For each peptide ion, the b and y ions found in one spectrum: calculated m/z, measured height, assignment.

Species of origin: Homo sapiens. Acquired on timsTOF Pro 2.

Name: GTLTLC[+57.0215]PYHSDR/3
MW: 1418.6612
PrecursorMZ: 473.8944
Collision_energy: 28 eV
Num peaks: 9
377.18 56 y3
387.68 60 y6++
467.70 100 y7++
514.24 59 y4
574.76 53 y9++
677.30 58 y5
774.35 72 y6
934.38 35 y7
1047.47 18 y8

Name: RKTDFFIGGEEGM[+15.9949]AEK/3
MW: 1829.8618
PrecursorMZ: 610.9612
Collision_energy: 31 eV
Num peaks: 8
433.68 63 y8++
501.28 46 b4
518.73 69 y10++
648.35 30 b5
795.41 100 b6
809.33 19 y7
866.36 36 y8
923.38 44 y9

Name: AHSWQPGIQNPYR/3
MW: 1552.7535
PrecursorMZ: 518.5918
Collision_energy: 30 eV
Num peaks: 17
296.14 46 b3
382.68 57 b7++
395.71 3 y6++
435.24 71 y3
439.22 32 b8++
472.75 77 y8++
482.21 35 b4
549.28 40 y4
608.80 3 b11++
610.27 22 b5
677.34 100 y5
764.35 14 b7
790.42 22 y6
847.44 58 y7
877.43 29 b8
944.49 25 y8
1119.53 3 b10

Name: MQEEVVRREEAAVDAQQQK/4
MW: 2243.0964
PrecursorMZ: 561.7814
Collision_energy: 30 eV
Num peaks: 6
579.29 76 b9++
714.85 100 b12++
717.35 63 y6
821.90 68 b14++
921.44 58 b16++
958.50 53 y9

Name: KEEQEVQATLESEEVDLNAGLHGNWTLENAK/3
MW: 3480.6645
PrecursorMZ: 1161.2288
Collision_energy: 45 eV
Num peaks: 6
461.24 100 y4
644.29 53 b5
871.42 34 b7
990.99 60 y18++
1339.68 11 y12
1370.16 49 y25++

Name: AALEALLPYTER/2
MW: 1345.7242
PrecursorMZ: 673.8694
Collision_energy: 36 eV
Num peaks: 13
385.21 34 b4
405.21 25 y3
456.25 59 b5
568.27 21 y4
569.33 23 b6
665.33 100 y5
682.41 23 b7
778.41 49 y6
891.49 53 y7
962.53 85 y8
1091.57 44 y9
1172.62 17 b11
1204.66 8 y10

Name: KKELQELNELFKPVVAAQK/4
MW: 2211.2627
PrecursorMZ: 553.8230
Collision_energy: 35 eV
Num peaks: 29
275.17 58 y2
308.19 49 y6++
346.21 48 y3
356.72 100 y7++
386.24 42 b3
417.25 57 y4
420.77 71 y8++
499.32 53 b4
516.31 26 y5
550.84 39 y10++
615.37 55 y11++
615.38 37 y6
627.38 34 b5
672.39 70 y12++
712.44 86 y7
728.93 60 y13++
750.92 41 b12++
756.43 48 b6
840.53 70 y8
848.99 47 b14++
869.51 33 b7
898.52 58 b15++
978.54 46 y17++
983.55 36 b8
987.60 41 y9
1042.59 52 y18++
1100.68 72 y10
1112.59 27 b9
1225.68 31 b10